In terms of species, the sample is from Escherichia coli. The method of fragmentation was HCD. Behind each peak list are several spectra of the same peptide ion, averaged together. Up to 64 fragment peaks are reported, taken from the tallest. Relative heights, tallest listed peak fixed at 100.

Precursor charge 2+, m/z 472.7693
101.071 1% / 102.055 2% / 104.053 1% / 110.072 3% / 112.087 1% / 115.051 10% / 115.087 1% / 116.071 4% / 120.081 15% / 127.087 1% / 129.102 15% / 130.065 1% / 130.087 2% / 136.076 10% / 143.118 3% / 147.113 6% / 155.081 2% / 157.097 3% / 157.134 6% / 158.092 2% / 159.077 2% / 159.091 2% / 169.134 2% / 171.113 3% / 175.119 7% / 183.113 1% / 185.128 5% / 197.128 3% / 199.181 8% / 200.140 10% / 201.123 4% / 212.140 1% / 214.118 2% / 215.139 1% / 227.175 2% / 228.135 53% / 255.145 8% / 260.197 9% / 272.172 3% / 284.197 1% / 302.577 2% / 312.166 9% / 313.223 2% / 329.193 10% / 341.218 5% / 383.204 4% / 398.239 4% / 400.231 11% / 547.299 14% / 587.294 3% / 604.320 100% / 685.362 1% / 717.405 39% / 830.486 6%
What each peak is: 175.119 y1; 272.172 y2; 329.193 y3; 400.231 y4; 547.299 y5; 604.320 y6; 717.405 y7; 830.486 y8; 115.051 b1; 228.135 b2; 341.218 b3; 398.239 b4; 158.092 y1-NH3; 255.145 y2-NH3; 312.166 y3-NH3; 383.204 y4-NH3; 587.294 y6-NH3; 200.140 a2; 313.223 a3; 127.087 internal GP-CO; 143.118 internal IG-CO; 155.081 internal GP; 171.113 internal IG; 199.181 internal LI-CO; 227.175 internal LI; 284.197 internal LIG; 112.087 immonium R-NH3; 120.081 immonium F
Best hit: (carb)-ALIGFAGPR - 99%
PTMs: carbamylation on the N-terminus | Chemical formula: C43H69N13O11 | Calculated mass: 943.5240 Da | Protein: Acetyl-coenzyme A carboxylase carboxyl transferase subunit beta (accD, P0A9Q5) | Residues: 223-231 | Order not shown by the fragments: none